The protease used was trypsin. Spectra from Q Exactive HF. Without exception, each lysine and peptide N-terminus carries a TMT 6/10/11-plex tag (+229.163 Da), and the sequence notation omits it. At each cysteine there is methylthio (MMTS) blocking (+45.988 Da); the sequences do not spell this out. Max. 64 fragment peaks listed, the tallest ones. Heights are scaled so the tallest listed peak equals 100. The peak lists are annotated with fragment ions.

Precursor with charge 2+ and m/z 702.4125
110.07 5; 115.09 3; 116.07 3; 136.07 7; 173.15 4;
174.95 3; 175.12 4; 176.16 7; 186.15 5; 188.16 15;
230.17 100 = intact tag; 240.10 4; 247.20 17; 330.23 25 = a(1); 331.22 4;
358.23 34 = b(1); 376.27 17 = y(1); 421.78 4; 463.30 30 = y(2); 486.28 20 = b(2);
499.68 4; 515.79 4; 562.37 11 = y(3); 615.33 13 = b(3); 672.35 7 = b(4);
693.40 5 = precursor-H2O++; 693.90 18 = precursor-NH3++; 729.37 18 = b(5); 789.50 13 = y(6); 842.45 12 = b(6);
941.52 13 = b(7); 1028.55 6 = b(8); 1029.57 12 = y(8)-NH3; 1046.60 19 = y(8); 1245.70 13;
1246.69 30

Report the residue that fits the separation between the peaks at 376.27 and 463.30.
Gap: 87.03 | Match: serine (S) | Residue mass: 87.03

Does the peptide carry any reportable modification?
No, nothing to report.

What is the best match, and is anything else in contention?
QQEGGIVSK
Assignment confidence: confident, 99%

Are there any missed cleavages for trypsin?
No missed cleavages.